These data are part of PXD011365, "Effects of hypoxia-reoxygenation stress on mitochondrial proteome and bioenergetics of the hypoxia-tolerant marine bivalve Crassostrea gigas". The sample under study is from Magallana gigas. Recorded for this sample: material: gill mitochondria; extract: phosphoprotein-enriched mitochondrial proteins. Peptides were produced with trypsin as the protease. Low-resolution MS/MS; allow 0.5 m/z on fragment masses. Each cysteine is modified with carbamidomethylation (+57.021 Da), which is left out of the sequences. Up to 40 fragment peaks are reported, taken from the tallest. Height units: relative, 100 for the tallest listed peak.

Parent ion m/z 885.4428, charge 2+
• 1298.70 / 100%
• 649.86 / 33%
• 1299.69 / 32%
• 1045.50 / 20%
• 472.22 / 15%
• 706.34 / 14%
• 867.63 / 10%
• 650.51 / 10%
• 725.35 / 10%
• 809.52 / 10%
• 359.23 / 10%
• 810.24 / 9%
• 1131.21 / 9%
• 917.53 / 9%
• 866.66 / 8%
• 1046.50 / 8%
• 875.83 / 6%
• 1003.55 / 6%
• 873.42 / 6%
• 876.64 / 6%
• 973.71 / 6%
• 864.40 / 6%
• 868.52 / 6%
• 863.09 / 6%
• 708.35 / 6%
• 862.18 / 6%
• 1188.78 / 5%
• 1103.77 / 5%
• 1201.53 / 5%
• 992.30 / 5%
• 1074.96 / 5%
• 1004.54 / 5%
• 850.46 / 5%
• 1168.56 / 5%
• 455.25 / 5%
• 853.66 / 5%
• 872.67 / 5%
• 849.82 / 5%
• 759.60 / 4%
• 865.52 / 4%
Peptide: DNELPGVQEWWVGLK [highly likely, 90%]
Calculated monoisotopic mass: 1768.8784 Da | Precursor mass error: -4.2 ppm | Explained intensity: 62% | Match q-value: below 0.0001 | Taxon: Magallana gigas | Observed mass: 1768.871 Da | Order taken from the database: D1-E3, G6-V7, E9-W10, W11-K15
Fragment assignments: y7 at 917.53; y8 at 1045.50; y10 at 1201.53; y11 at 1298.70; y11(2+) at 649.86; y12(2+) at 706.34; b3 at 359.23; b4 at 472.22; b7 at 725.35; b10 at 1168.56; b4-NH3 at 455.25; b7-NH3 at 708.35; y8 M+1 at 1046.50; y11 M+1 at 1299.69